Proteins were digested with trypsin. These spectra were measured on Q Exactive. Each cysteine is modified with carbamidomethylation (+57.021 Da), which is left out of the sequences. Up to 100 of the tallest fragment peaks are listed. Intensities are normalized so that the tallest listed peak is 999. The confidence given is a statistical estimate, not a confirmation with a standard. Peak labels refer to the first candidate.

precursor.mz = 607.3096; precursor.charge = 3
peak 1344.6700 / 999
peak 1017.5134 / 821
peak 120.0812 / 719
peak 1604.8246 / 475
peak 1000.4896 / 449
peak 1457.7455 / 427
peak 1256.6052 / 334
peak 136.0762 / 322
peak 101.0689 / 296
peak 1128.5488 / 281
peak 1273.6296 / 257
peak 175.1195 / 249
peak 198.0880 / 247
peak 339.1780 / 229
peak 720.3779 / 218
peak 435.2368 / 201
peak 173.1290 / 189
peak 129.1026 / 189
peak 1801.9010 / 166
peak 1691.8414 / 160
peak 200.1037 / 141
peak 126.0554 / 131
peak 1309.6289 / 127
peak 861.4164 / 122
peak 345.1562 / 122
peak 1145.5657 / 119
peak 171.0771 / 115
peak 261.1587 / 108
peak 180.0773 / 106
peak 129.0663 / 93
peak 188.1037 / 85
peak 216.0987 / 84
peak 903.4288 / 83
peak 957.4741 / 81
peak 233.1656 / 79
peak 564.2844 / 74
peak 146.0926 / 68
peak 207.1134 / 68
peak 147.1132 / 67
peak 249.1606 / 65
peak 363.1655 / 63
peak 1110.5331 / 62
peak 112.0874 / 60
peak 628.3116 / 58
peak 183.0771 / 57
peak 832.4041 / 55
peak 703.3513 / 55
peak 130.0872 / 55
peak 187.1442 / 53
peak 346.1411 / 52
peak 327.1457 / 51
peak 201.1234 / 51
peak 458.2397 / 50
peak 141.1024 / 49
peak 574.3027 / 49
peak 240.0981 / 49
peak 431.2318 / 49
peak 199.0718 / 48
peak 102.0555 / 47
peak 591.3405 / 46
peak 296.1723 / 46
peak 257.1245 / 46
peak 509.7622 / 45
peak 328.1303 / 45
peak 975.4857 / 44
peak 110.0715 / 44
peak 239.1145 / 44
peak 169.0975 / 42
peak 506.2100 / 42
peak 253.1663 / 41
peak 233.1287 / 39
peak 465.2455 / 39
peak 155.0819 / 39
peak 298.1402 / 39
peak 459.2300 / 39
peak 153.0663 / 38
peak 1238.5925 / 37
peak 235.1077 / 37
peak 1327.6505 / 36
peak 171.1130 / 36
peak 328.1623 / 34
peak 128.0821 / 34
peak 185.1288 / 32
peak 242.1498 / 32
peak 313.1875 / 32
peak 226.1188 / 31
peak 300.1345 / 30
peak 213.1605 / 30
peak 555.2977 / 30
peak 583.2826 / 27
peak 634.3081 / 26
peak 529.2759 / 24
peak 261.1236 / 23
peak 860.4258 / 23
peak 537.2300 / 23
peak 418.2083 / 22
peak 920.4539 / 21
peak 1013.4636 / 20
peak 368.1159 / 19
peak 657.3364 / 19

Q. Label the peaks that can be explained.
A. 1344.6700 y(11), 1017.5134 y(8), 120.0812 imm. F, 1604.8246 y(13), 1000.4896 y(8)-17, 1457.7455 y(12), 1256.6052 y(10)-17, 136.0762 imm. Y, 1128.5488 y(9)-17, 1273.6296 y(10), 175.1195 y(1), 198.0880 b(2)-18, 720.3779 y(5), 435.2368 y(3), 1691.8414 y(14), 200.1037 AQ internal, 345.1562 b(3)-18, 1145.5657 y(9), 261.1587 FL internal, 188.1037 a(2), 216.0987 b(2), 903.4288 y(7)-17, 233.1656 FL-28 internal, 564.2844 y(9)-18(2+), 207.1134 SF-28 internal, 363.1655 b(3), 112.0874 imm. R-17, 628.3116 y(10)-18(2+), 832.4041 y(6)-17, 703.3513 y(5)-17, 346.1411 b(3)-17, 458.2397 b(4)-18, 141.1024 PA-28 internal, 574.3027 y(4)-17, 199.0718 b(2)-17, 102.0555 imm. E, 591.3405 y(4), 296.1723 y(4)(2+), 257.1245 QQ internal, 169.0975 PA internal, 233.1287 PY-28 internal, 298.1402 PAE internal, 459.2300 b(4)-17, 235.1077 SF internal, 1327.6505 y(11)-17, 328.1623 AQQ internal, 185.1288 LA internal, 313.1875 LAQ internal, 226.1188 QP internal, 583.2826 PAEER internal, 529.2759 b(5)-18, 261.1236 PY internal, 418.2083 y(3)-17, 920.4539 y(7), 657.3364 b(6)-18

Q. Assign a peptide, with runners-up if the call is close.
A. QSFLAQQPAEERPYR (prob. 0.99)

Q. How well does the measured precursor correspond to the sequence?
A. The theoretical value, m/z 607.3077, yields a relative error of +3.1 ppm.

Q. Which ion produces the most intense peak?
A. Ion y(11) is the peak at m/z 1344.6700: the last 11 residues (AQQPAEERPYR), charge 1+.